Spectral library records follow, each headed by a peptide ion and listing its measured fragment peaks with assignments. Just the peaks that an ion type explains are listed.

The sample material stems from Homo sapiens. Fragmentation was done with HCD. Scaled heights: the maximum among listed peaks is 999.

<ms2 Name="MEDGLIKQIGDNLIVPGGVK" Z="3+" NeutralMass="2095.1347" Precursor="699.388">
<masses>457.276 669.427 556.342 200.139 233.094 104.052 918.527 228.134 261.090 311.170 1068.586 129.102 719.422 983.052 714.360 102.055 915.455 1314.643 1181.689 286.139 782.511 518.226 775.962 1200.583 657.814 1028.540 896.549 376.118 659.300 546.221 861.004 1309.740 655.369 600.807 910.021</masses>
<heights>999 553 530 530 326 260 221 210 208 181 172 158 149 125 118 116 112 112 108 98 97 89 88 88 86 82 77 69 62 61 55 53 47 44 42</heights>
<label>"y5+" "y7+" "y6+" "internal-NL-CO" "a2+" "imm. M" "y18++" "internal-NL" "b2+" "internal-VPGG" "y11+" "y1-H2O+" "y14++" "y19++" "b13++" "imm. E" "b8+" "b12+" "y12+" "internal-DGL" "y8+" "a5+" "y15++" "b11+" "b12++" "b9+" "y9+" "b3+" "b6+" "b5+" "y17++" "y13+" "y13++" "b11++" "y18-NH3++"</label>
</ms2>
Reliability: 0.99

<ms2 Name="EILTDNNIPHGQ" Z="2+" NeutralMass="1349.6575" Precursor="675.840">
<masses>438.212 215.140 243.135 995.460 420.201 894.409 235.120 1108.545 779.385 551.297 341.157 338.210 225.124 356.218 110.072 292.143 762.352 545.772 554.775 665.339 445.171 228.134 217.083</masses>
<heights>999 685 375 313 274 265 201 190 130 114 98 84 59 56 41 33 25 25 24 24 23 23 20</heights>
<label>"y4+" "a2+" "b2+" "y9+" "y4-H2O+" "y8+" "internal-PH" "y10+" "y7+" "y5+" "y3+" "b3-H2O+" "b2-H2O+" "b3+" "imm. H" "internal-PHG" "y7-NH3+" "y10-H2O++" "y10++" "y6+" "internal-TDNN" "internal-NI" "internal-TD"</label>
</ms2>
Reliability: 0.99

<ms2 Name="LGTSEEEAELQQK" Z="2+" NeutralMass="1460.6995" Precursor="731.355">
<masses>716.398 974.491 845.435 516.315 645.360 258.146 386.206 403.233 129.103 1190.564 1103.519 217.082 385.221 275.172 171.113 956.485 272.163 470.230 827.426 242.151 189.088 637.306 171.077 595.784 257.162 147.113</masses>
<heights>999 970 758 689 626 527 486 438 400 383 254 223 210 199 192 188 182 176 172 150 150 138 135 117 112 89</heights>
<label>"y6+" "y8+" "y7+" "y4+" "y5+" "y2-NH3+" "y3-NH3+" "y3+" "y1-H2O+" "y10+" "y9+" "internal-SE" "y3-H2O+" "y2+" "b2+" "y8-H2O+" "b3+" "b5-H2O+" "y7-H2O+" "internal-LQ" "internal-TS" "y11-H2O++" "internal-TS-H2O" "y10++" "y2-H2O+" "y1+"</label>
</ms2>
Reliability: 0.90

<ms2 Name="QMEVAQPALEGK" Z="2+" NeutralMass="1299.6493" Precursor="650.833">
<masses>614.349 129.102 372.122 813.444 411.223 147.113 204.134 669.301 315.166 333.176 243.079 371.138 446.260 725.382 242.095 471.190 282.180 389.148 130.086 232.111 641.823 169.097 541.242 260.106 470.205 200.103 837.391 226.118 724.397 186.123 243.133 171.112 517.297 596.340 299.170</masses>
<heights>999 417 375 281 273 269 266 227 211 209 196 184 174 173 168 167 165 154 148 142 134 132 129 124 98 98 96 91 90 87 81 75 72 69 68</heights>
<label>"y6+" "y1-H2O+" "b3-NH3+" "y8+" "internal-PALE" "y1+" "y2+" "b6-H2O+" "y3-H2O+" "y3+" "b2-NH3+" "b3-H2O+" "y4+" "y7-NH3+" "b2-H2O+" "b4-NH3+" "internal-PAL" "b3+" "y1-NH3+" "a2+" "prec-H2O++" "internal-PA" "b5-H2O+" "b2+" "b4-H2O+" "internal-AQ" "b8-H2O+" "internal-QP" "y7-H2O+" "y2-H2O+" "internal-LE" "internal-VA" "y5+" "y6-H2O+" "internal-VAQ"</label>
</ms2>
Reliability: 0.99

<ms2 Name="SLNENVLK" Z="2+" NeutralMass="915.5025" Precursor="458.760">
<masses>173.129 716.394 699.368 358.136 244.093 201.124 602.352 473.309 260.197 147.113 130.087 129.102 359.265 343.161 226.083 584.342 214.119 829.478 186.124 698.387 242.187 325.151 456.282 327.203 415.244</masses>
<heights>999 648 120 119 118 117 91 78 77 69 37 36 30 24 21 20 20 17 17 14 13 13 13 11 10</heights>
<label>"a2+" "y6+" "y6-NH3+" "internal-NEN" "internal-NE" "b2+" "y5+" "y4+" "y2+" "y1+" "y1-NH3+" "y1-H2O+" "y3+" "internal-ENV" "internal-NE-H2O" "y5-H2O+" "internal-NV" "y7+" "internal-NV-CO" "y6-H2O+" "y2-H2O+" "internal-ENV-H2O" "y4-NH3+" "internal-NVL" "y7++"</label>
</ms2>
Reliability: 0.99

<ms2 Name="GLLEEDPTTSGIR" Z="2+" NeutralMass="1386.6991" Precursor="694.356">
<masses>731.402 975.470 1104.513 846.429 243.133 284.196 143.117 171.112 215.138 1217.597 199.180 413.238 366.204 227.174 1086.505 372.176 487.202 432.254 533.305 385.243 634.352 356.107 957.458 345.224 514.284 102.054 175.119 300.153 374.119 685.350 609.303 241.082 259.092 552.760 829.407 828.421 395.225 542.282 713.388</masses>
<heights>999 590 564 409 256 213 187 175 129 125 103 77 64 63 59 58 58 57 45 39 38 37 36 32 32 29 29 29 25 24 24 23 22 19 18 16 16 16 15</heights>
<label>"y7+" "y9+" "y10+" "y8+" "internal-LE" "b3+" "a2+" "b2+" "internal-LE-CO" "y11+" "internal-LL-CO" "b4+" "y7++" "internal-LL" "y10-H2O+" "internal-LEE" "internal-LEED" "y4+" "y5+" "a4+" "y6+" "internal-EED-H2O" "y9-H2O+" "y3+" "a5+" "imm. E" "y1+" "internal-PTT" "internal-EED" "prec-H2O++" "y11++" "internal-EE-H2O" "internal-EE" "y10++" "y8-NH3+" "y8-H2O+" "b4-H2O+" "b5+" "y7-H2O+"</label>
</ms2>
Reliability: 0.99